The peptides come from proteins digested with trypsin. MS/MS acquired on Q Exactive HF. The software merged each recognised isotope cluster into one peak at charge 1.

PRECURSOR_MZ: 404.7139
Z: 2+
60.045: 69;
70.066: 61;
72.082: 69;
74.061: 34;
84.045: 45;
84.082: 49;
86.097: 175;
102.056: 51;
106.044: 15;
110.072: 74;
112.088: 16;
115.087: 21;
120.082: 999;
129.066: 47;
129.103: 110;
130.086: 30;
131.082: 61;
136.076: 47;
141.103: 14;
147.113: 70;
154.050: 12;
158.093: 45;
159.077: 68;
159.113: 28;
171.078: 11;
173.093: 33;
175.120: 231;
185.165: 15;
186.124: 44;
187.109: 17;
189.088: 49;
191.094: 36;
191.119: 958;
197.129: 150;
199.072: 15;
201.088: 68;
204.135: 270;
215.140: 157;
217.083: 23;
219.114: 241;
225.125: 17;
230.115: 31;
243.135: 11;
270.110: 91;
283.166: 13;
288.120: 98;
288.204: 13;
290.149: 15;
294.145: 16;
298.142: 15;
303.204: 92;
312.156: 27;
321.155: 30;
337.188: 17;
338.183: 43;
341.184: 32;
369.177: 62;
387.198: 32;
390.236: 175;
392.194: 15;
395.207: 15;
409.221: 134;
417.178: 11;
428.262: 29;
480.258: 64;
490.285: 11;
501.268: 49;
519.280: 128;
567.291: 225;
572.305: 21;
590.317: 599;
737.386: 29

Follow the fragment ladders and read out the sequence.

The precursor has m/z 404.7139 and charge 2+, which gives a neutral mass of 807.413 Da.

Stepping through the y ions from the C-terminus, beginning from water plus a proton (19.018):
y1 147.113: +128.095 = K
y2 204.135: +57.022 = G
y3 303.204: +99.069 = V
y4 390.236: +87.032 = S
y5 519.280: +129.044 = E
y6 590.317: +71.037 = A
y7 737.386: +147.069 = F
Last y ion to MH+: 71.03 = A

From the N-terminus, the b series, with one proton (1.007) as its origin:
b2 219.114: +218.107 = possibly A + F
b3 290.149: +71.035 = A

The peptide matched here is AFAESVGK; its mass is calculated as 807.413 Da.

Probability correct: 99%
Peak assignments: 120.08 imm F, 191.12 a2, 590.32 y6, 204.14 y2, 219.11 b2, 390.24 y4, 519.28 y5, 129.10 y1-H2O, 288.12 AES internal, 303.20 y3, 270.11 AES-H2O internal, 147.11 y1, 72.08 imm V, 60.05 imm S, 201.09 AE internal, 102.06 imm E, 189.09 ES-CO internal, 501.27 y5-H2O, 84.08 imm K-NH3, 84.05 imm E-H2O, 186.12 y2-H2O, 173.09 AE-CO internal, 130.09 y1-NH3, 737.39 y7, 217.08 ES internal, 572.31 y6-H2O, 187.11 y2-NH3, 290.15 b3, 199.07 ES-H2O internal